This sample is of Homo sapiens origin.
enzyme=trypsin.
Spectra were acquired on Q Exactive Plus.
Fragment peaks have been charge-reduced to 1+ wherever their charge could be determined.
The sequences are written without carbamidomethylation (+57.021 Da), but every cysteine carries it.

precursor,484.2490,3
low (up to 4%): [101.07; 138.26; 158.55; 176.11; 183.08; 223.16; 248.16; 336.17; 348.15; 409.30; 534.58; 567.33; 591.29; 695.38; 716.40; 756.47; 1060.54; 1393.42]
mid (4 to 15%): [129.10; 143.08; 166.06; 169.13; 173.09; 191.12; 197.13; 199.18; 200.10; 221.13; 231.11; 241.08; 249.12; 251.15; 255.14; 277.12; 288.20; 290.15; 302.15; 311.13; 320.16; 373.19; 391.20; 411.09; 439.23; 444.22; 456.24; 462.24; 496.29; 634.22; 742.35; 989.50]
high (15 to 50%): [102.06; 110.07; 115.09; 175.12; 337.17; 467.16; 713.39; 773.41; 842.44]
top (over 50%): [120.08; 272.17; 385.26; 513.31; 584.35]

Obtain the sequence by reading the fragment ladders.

The neutral mass is 1449.725 Da for the 3+ precursor at m/z 484.2490.

y series, C-terminal end first, starting from the mass of water plus a proton (19.018):
y1 175.12: +156.10 = R
y2 272.17: +97.05 = P
y3 385.26: +113.09 = L/I
y4 513.31: +128.05 = Q
y5 584.35: +71.04 = A
y6 713.39: +129.04 = E
y7 842.44: +129.05 = E
y8 989.50: +147.06 = F
y9 1060.54: +71.04 = A
From the last y ion to the intact peptide (MH+): 390.19 = an unread stretch

b series from the N-terminal end, starting value H+ (1.007):
b2 143.08: +142.07 = possibly A + A
b3 290.15: +147.07 = F
b4 391.20: +101.05 = T
b5 462.24: +71.04 = A

These steps get as far as [gap 142.07]FTAFEEAQLPR, leaving the gaps open. L stands for leucine or isoleucine, which have the same mass.

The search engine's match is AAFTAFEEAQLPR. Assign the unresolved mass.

AA weighs 142.074, for the gap of 142.07.
Calculated mass 1449.725 Da; observed 1449.725 Da.

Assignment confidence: 0.99
Labelled peaks: 175.12 y1 | 272.17 y2 | 385.26 y3 | 513.31 y4 | 584.35 y5 | 713.39 y6 | 842.44 y7 | 989.50 y8 | 1060.54 y9 | 143.08 b2 | 290.15 b3 | 391.20 b4 | 462.24 b5 | 255.14 y2-17 | 496.29 y4-17 | 567.33 y5-17 | 695.38 y6-18 | 373.19 b4-18 | 444.22 b5-18 | 591.29 b6-18 | 115.09 a2 | 173.09 int(TA) | 200.10 int(AQ) | 221.13 int(FT-28) | 231.11 int(FT-18) | 249.12 int(FT) | 277.12 int(FE) | 302.15 int(AFT-18) | 320.16 int(AFT) | 101.07 imm. Q | 102.06 imm. E | 120.08 imm. F